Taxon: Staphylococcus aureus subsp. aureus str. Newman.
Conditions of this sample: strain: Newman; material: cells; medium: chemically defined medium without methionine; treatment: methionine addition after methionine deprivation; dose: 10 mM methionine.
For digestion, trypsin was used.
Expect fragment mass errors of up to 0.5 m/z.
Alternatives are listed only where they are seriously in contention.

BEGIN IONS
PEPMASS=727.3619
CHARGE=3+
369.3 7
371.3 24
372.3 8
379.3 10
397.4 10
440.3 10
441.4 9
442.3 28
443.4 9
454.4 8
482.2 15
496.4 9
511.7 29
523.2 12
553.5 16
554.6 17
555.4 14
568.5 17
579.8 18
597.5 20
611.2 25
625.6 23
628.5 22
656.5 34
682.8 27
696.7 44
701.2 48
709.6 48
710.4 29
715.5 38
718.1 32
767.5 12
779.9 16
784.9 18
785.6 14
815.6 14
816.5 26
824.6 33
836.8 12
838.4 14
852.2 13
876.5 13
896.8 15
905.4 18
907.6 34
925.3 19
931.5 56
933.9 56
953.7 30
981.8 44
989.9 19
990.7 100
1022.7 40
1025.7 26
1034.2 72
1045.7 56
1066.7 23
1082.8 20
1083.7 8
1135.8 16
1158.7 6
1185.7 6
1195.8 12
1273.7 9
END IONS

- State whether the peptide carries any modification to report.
  Yes, this peptide carries a heavy SILAC label on K5, carbamidomethylation on C14 and a heavy SILAC label on K20.

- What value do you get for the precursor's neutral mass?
  Using (m/z − 1.00728) × 3, the mass is 2179.064 Da.

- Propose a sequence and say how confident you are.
  ISIDK(+8.01)EGGVDLNDC(+57.02)TLASEK(+8.01) (high, 99%)

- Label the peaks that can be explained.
    371.3 y3
  442.3 y4
  555.4 y5
  656.5 y6
  816.5 y7
  931.5 y8
  1045.7 y9
  1158.7 y10
  1273.7 y11
  715.5 y13++
  876.5 y16++
  933.9 y17++
  990.7 y18++
  1034.2 y19++
  907.6 b9
  454.4 b9++
  1022.7 b10
  1135.8 b11
  568.5 b11++
  625.6 b12++
  682.8 b13++
  905.4 b17++
  372.3 y3 13C
  443.4 y4 13C

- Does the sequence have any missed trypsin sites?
  No.

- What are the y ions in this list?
  y3, y4, y5, y6, y7, y8, y9, y10, y11, y13, y16, y17, y18 and y19.